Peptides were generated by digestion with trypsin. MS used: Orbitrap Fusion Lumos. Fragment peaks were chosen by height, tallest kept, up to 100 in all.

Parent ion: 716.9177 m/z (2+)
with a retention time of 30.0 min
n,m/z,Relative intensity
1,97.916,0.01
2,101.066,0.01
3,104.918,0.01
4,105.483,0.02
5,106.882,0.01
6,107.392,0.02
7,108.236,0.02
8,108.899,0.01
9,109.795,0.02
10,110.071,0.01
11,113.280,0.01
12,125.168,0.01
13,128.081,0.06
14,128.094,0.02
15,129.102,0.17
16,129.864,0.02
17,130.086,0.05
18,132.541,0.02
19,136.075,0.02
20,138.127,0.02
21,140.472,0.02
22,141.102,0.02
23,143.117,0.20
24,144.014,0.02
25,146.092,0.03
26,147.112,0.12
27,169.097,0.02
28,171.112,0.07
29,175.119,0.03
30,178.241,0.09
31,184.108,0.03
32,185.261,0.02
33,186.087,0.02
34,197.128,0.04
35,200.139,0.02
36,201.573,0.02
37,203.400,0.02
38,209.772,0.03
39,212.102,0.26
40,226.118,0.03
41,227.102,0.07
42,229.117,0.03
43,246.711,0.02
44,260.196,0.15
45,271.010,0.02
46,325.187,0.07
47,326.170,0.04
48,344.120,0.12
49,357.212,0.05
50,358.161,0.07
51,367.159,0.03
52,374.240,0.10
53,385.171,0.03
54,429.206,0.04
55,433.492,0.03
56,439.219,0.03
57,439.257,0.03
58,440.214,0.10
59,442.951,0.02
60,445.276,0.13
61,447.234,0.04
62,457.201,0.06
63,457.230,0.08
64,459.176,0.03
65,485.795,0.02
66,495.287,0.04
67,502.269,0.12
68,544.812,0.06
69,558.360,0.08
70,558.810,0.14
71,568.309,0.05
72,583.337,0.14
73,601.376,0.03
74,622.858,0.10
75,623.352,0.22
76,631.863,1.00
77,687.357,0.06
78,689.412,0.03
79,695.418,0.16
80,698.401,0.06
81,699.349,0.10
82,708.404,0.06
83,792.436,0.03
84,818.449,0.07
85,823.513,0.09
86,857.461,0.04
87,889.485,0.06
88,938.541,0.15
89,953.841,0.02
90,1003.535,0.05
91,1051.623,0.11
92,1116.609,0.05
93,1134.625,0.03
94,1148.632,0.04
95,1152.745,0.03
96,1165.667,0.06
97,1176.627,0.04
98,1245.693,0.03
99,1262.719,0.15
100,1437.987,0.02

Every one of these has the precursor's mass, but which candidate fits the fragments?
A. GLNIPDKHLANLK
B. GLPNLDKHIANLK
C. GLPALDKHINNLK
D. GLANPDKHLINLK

GLPNLDKHIANLK, option B. How many b and y ions match? 12 for A, 15 for B, 10 for C and 6 for D.

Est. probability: 0.99
Peak annotations: immonium H (110.07), y1-H2O (129.10), y1-NH3 (130.09), a2 (143.12), y1 (147.11), b2 (171.11), PN-CO internal (184.11), AN internal (186.09), PN internal (212.10), LD internal (229.12), y2 (260.20), LPN internal (325.19), y3-NH3 (357.21), y3 (374.24), PNLD internal (440.21), y4 (445.28), b5 (495.29), y5 (558.36), PNLDK internal (568.31), y10++ (583.34), y11-H2O++ (622.86), y11-NH3++ (623.35), y11++ (631.86), y6 (695.42), prec-NH3++ (708.40), y7 (823.51), b8-H2O (857.46), y8 (938.54), y9 (1051.62), y10-NH3 (1148.63), y10 (1165.67), y11-NH3 (1245.69), y11 (1262.72)